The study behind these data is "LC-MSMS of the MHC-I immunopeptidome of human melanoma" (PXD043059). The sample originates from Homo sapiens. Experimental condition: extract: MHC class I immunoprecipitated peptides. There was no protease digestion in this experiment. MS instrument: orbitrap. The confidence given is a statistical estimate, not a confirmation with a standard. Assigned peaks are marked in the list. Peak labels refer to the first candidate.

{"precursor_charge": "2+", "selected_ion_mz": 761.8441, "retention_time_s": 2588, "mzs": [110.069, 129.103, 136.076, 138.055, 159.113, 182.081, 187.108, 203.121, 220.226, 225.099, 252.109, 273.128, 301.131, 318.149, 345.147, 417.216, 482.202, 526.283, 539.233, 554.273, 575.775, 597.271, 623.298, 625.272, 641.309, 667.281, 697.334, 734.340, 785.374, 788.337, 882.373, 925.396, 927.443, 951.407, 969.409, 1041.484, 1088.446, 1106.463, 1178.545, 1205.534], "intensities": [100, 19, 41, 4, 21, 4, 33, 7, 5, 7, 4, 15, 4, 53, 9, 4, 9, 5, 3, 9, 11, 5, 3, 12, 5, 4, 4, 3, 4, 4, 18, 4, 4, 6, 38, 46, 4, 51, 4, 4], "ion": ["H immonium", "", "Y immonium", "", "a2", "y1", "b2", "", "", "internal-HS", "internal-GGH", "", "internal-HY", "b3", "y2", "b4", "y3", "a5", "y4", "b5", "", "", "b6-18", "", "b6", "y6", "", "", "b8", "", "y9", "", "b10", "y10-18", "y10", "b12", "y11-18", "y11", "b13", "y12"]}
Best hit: SVMVHSGSAAGGHYY, 99%
Modified residues: none
Theoretical neutral mass: 1521.6671 Da
Bonds covered: 12 of 14
Protein: Ubiquitin carboxyl-terminal hydrolase 47 (USP47, Q96K76)
Position in protein: 491-505
Organism: Homo sapiens